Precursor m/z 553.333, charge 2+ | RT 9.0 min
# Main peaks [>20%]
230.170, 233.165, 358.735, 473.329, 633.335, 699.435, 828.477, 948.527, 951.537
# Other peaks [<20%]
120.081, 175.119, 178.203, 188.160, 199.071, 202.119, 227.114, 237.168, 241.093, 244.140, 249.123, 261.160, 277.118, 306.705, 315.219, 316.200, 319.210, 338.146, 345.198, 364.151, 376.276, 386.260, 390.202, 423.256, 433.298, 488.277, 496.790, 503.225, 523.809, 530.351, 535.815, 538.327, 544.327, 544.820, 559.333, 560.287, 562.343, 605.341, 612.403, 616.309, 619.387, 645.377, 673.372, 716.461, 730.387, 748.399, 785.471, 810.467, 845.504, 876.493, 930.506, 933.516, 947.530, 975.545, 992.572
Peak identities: {"120.081": "imm. F", "230.170": "tag ion", "233.165": "a2", "244.140": "internal SR", "249.123": "internal FE-CO", "261.160": "b2", "277.118": "internal FE", "358.735": "y4^2", "364.151": "internal FES", "376.276": "y1", "390.202": "b3", "423.256": "y5^2", "473.329": "y2", "488.277": "y6-NH3^2", "496.790": "y6^2", "544.327": "precursor-H2O^2", "544.820": "precursor-NH3^2", "605.341": "a5", "612.403": "y3-NH3", "616.309": "b5-NH3", "633.335": "b5", "699.435": "y4-NH3", "716.461": "y4", "730.387": "b6", "828.477": "y5-NH3", "845.504": "y5", "975.545": "y6-NH3", "992.572": "y6"}
Best candidate: IFESRPK[TMT6plex]
Probability correct: 0.90
Modifications: a TMT 6/10/11-plex tag on K7 | Elemental formula: C48[13C]4H85N12[15N]O13 | Calculated monoisotopic mass: 1104.6494 Da | Bond coverage: 5 of 6 | Protein match: Glutathione S-transferase theta-3 (Gstt3, Q99L20) | Location: 184-190 | Measured neutral mass: 1104.651 Da | Order not shown by the fragments: S4-R5

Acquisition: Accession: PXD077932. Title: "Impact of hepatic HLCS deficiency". Organism(s): Mus musculus. Experimental condition: run type: fraction series; material: liver; genotype: Hlcs floxed; time: 24 h fasted; tmt mix: eGFP-injected control and iCre-injected Hlcs liver knockout; fraction: 1. Cleavage enzyme: trypsin. Spectra from Orbitrap Fusion Lumos, fragmentation method HCD.